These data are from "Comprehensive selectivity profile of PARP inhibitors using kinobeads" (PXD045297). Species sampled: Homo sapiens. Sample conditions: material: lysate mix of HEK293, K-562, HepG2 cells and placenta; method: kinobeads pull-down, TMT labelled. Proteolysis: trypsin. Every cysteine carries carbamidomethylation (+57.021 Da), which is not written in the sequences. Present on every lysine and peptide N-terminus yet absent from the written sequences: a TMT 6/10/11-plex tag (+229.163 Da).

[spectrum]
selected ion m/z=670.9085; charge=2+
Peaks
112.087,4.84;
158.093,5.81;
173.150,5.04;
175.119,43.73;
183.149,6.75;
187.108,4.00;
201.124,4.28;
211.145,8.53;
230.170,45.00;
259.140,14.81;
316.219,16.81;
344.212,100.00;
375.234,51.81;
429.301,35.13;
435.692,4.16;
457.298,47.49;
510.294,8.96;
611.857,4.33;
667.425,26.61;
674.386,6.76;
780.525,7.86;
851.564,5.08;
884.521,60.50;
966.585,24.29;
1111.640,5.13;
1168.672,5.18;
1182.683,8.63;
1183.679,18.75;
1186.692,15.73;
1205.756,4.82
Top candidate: NIPLLADVTR, 99%
Mods: only the fixed ones
Formula: C57[13C]4H106N15[15N]O17
Monoisotopic mass: 1339.8026 Da
Intensity explained: 87%
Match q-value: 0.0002
Species: Homo sapiens
Neutral mass: 1339.802 Da
Residues whose order the peaks leave open: P3-L4, V8-T9
Ion assignments: 112.087 is R-NH3 immonium | 158.093 is y1-NH3 | 175.119 is y1 | 183.149 is int. IP-CO | 201.124 is int. VT | 211.145 is int. IP | 230.170 is whole tag | 259.140 is y2-NH3 | 316.219 is a1 | 344.212 is b1 | 375.234 is y3 | 429.301 is a2 | 457.298 is b2 | 510.294 is int. PLLAD | 667.425 is b4 | 674.386 is y6 | 780.525 is b5 | 851.564 is b6 | 884.521 is y8 | 966.585 is b7